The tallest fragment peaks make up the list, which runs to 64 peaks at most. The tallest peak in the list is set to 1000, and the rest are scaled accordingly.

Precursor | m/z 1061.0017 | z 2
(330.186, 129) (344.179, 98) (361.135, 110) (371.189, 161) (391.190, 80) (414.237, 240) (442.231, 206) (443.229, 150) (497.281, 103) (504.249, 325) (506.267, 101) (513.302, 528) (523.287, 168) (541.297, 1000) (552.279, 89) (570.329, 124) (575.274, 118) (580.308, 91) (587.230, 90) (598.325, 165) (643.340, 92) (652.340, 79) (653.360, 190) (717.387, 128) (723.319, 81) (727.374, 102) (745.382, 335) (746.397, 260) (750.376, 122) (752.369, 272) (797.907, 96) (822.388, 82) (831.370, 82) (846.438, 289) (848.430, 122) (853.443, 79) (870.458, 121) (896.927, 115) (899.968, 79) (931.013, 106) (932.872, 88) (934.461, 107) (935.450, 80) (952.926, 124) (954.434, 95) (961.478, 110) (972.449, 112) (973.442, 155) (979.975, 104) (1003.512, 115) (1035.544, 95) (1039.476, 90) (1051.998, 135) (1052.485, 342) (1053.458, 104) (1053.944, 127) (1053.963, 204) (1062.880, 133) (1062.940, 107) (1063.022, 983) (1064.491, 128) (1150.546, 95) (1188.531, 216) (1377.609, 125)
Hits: {"AGAELVGFTSTDGYTFNQSR": "99%"}
Modified residues: none
Molecular formula: C92H137N25O33
Theoretical neutral mass: 2119.9811 Da
Explained intensity: 46%
Protein match: Flavodoxin (CE91St7_23810, A0A076J6F5)
Location: 113-132
Organism: Phocaeicola dorei
Neutral mass: 2119.989 Da
Residues the ladder does not order: A1-E4, T11-D12, G13-Y14, T15-F16, N17-R20
Labelled peaks:
(330.186, 129) [n/a] (344.179, 98) [n/a] (361.135, 110) [internal STDG] (371.189, 161) [n/a] (391.190, 80) [n/a] (414.237, 240) [a5] (442.231, 206) [b5] (443.229, 150) [n/a] (497.281, 103) [n/a] (504.249, 325) [y4] (506.267, 101) [n/a] (513.302, 528) [a6] (523.287, 168) [b6-H2O] (541.297, 1000) [b6] (552.279, 89) [n/a] (570.329, 124) [n/a] (575.274, 118) [n/a] (580.308, 91) [b7-H2O] (587.230, 90) [n/a] (598.325, 165) [b7] (643.340, 92) [n/a] (652.340, 79) [n/a] (653.360, 190) [n/a] (717.387, 128) [n/a] (723.319, 81) [n/a] (727.374, 102) [b8-H2O] (745.382, 335) [b8] (746.397, 260) [n/a] (750.376, 122) [n/a] (752.369, 272) [y6] (797.907, 96) [n/a] (822.388, 82) [n/a] (831.370, 82) [y15-H2O++] (846.438, 289) [b9] (848.430, 122) [n/a] (853.443, 79) [n/a] (870.458, 121) [n/a] (896.927, 115) [y16++] (899.968, 79) [n/a] (931.013, 106) [n/a] (932.872, 88) [n/a] (934.461, 107) [n/a] (935.450, 80) [n/a] (952.926, 124) [y17-NH3++] (954.434, 95) [y8-H2O] (961.478, 110) [n/a] (972.449, 112) [y8] (973.442, 155) [n/a] (979.975, 104) [n/a] (1003.512, 115) [n/a] (1035.544, 95) [n/a] (1039.476, 90) [n/a] (1051.998, 135) [prec-H2O++] (1052.485, 342) [prec-NH3++] (1053.458, 104) [n/a] (1053.944, 127) [n/a] (1053.963, 204) [n/a] (1062.880, 133) [n/a] (1062.940, 107) [n/a] (1063.022, 983) [n/a] (1064.491, 128) [n/a] (1150.546, 95) [n/a] (1188.531, 216) [y10] (1377.609, 125) [n/a]

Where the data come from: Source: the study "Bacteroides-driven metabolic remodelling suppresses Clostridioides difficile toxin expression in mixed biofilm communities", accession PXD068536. Taxon: Phocaeicola dorei CL02T00C15. Recorded for this sample: strain: CL02T00C15; medium: SAB+ broth. The proteins underwent trypsin digestion. Instrument of acquisition: timsTOF Pro.